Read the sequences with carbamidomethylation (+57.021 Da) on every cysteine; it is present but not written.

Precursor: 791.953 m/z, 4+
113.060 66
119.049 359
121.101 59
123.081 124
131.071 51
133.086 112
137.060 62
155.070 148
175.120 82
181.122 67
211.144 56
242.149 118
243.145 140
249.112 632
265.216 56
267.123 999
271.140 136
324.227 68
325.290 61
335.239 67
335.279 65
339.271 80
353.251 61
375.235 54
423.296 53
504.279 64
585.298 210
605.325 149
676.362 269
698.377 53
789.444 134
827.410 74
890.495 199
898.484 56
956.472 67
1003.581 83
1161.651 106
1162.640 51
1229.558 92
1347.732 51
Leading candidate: [Carbamyl]-GGISNILEELVVQPLLVSVSALTLATETVR
ID confidence: very strong
Modified residues: carbamylation on the N-terminus
Monoisotopic mass: 3163.7704 Da
Intensity explained: 37%
Bond coverage: 15 of 29
Protein: T-complex protein 1 subunit delta (CCT4, P50991)
Protein positions: 498-527
Protein's organism: Homo sapiens
Measured neutral mass: 3163.783 Da
Order taken from the database: G1-I3, S4-I6, L10-V17, S18-V19, S20-A21, T28-V29
Identified fragments: y1 = 175.120 | a3 = 243.145 | b3 = 271.140 | internal-PLL = 324.227 | y3 = 375.235 | internal-PLLV = 423.296 | y4 = 504.279 | b6 = 585.298 | y5 = 605.325 | y6 = 676.362 | b7 = 698.377 | y7 = 789.444 | b8 = 827.410 | y8 = 890.495 | b9 = 956.472 | y9 = 1003.581 | y11 = 1161.651 | y13 = 1347.732

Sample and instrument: Source species: Homo sapiens. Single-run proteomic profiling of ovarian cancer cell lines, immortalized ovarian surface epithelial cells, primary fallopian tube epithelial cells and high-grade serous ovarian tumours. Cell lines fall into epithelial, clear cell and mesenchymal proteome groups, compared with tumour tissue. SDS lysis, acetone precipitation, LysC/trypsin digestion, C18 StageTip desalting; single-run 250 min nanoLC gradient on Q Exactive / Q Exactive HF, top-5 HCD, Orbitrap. Experimental condition: material: cell line; strain: KURAMOCHI. Proteolysis: trypsin. Fragmentation type: HCD.